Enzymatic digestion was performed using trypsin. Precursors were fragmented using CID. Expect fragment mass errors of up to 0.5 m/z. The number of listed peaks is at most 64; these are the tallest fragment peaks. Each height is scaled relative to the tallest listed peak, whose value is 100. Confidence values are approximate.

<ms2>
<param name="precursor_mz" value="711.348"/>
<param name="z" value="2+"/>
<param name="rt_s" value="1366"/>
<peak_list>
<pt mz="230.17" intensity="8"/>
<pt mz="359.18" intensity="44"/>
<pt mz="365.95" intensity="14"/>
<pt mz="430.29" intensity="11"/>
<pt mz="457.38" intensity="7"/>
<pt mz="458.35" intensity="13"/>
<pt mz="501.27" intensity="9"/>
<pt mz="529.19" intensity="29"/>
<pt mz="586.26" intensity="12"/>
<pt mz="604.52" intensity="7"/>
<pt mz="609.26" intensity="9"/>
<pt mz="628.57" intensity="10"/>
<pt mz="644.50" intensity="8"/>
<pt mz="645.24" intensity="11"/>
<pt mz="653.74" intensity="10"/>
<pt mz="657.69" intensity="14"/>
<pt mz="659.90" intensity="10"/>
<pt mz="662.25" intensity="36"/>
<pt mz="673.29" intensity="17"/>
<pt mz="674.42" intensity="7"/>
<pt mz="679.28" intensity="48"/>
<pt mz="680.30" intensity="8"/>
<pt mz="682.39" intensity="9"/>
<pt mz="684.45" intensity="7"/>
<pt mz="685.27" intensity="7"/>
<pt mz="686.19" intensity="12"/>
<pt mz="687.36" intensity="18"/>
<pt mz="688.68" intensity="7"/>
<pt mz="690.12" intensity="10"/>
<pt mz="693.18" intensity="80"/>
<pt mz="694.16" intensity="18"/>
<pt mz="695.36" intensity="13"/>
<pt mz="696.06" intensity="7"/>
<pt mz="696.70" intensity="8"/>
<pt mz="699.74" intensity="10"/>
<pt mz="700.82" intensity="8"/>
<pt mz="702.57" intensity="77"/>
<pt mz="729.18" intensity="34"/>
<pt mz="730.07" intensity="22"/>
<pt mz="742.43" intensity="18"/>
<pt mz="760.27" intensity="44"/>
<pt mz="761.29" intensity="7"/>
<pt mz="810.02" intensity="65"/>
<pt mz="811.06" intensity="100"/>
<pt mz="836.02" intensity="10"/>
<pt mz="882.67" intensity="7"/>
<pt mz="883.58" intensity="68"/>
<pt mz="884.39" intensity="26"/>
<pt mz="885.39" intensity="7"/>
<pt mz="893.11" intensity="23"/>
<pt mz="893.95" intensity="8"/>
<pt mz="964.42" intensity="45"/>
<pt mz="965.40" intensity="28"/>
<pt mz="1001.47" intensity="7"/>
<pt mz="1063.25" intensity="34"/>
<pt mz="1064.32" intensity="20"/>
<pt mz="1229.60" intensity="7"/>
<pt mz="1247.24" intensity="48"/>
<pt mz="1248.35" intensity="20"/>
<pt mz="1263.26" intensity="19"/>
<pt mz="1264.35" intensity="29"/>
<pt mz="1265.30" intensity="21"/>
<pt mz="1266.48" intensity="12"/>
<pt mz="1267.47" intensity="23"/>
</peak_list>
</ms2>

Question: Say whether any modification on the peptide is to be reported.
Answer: Yes, the following: a TMT 6/10/11-plex tag on the N-terminus.

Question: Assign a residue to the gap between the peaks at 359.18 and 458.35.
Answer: The separation is 99.17, consistent with valine (V) at residue mass 99.07.

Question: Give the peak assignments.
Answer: y6 = 662.25, y8 +SS = 836.02, y9 +G = 893.11, y10 +A = 964.42, y11 +V = 1063.25, b1 +[TMT6plex]-E = 359.18, b2 +V = 458.35, b3 +A = 529.19, b4 +G = 586.26, b5 +S = 673.29, b6 +S = 760.27, b9 +PGS = 1001.47, b11 +MD = 1247.24, b11-H2O = 1229.60, a2 = 430.29, a3 = 501.27, a5 or y6-NH3 = 645.24, parent-H2O²⁺ = 702.57, b5 M+1 = 674.42, b6 M+1 = 761.29, y9 M+1 = 893.95, y10 M+1 = 965.40, y11 M+1 = 1064.32, b11 M+1 = 1248.35

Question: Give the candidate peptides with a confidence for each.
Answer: [TMT6plex]-EVAGSSPGSMDR
Confidence in the match: 0.99

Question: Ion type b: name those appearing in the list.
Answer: b1, b2, b3, b4, b5, b6, b9 and b11.

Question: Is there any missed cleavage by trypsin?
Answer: Zero.

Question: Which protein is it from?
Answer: Interleukin-1 receptor-associated kinase-like 2 (Irak2, Q8CFA1, Mus musculus), residues 239 to 250.

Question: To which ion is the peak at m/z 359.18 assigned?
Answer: m/z 359.18 is due to b1, that is, the first residue (E), charge 1+.